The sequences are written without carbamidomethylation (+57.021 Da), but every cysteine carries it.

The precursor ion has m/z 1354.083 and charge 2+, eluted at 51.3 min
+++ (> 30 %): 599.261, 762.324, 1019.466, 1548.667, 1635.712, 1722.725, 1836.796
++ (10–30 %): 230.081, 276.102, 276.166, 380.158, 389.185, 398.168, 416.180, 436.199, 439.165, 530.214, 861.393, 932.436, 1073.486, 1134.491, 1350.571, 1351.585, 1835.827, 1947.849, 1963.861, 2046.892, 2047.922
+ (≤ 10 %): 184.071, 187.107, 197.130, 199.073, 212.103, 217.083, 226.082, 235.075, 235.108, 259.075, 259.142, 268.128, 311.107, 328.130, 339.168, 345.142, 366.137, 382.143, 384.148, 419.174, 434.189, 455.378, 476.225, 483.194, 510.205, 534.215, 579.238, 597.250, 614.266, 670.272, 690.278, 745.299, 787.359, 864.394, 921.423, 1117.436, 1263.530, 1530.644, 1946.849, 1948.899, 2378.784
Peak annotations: {"y2+": 276.166, "y3+": 436.199, "y4+": 599.261, "y5+": 762.324, "y6+": 861.393, "y7+": 932.436, "y8+": 1019.466, "y9+": 1134.491, "y10+": 1263.530, "y11+": 1350.571, "y13+": 1548.667, "y14+": 1635.712, "y15+": 1722.725, "y16+": 1835.827, "y17+": 1963.861, "b5+": 434.189, "b6+": 597.250, "y2-NH3+": 259.142, "y3-NH3+": 419.174, "y5-NH3+": 745.299, "y13-H2O+": 1530.644, "y17-NH3+": 1946.849, "b4-H2O+": 345.142, "b5-H2O+": 416.180, "b6-H2O+": 579.238, "internal SE-H2O": 199.073, "internal SE": 217.083, "internal AY": 235.108, "internal M[Oxidation]Q": 276.102, "internal YM[Oxidation]": 311.107, "internal AYM[Oxidation]": 382.143, "internal M[Oxidation]QL": 389.185, "internal YM[Oxidation]Q": 439.165, "internal TAYM[Oxidation]": 483.194, "internal AYM[Oxidation]Q": 510.205, "internal PTSED": 530.214, "y11+ M+1": 1351.585, "y17-NH3+ M+1": 1947.849}
Best match: SSSTAYM[Oxidation]QLSSPTSEDSAVYYCTR [secure]
Formula: C112H171N29O45S2 | Backbone bonds with an ion: 17 of 23 | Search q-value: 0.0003 | Measured neutral mass: 2706.151 Da | Order not shown by the fragments: S1-A5, P12-T13, T23-R24

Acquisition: Enzyme: trypsin. Peptides were fragmented with HCD and the spectra were recorded on Q Exactive.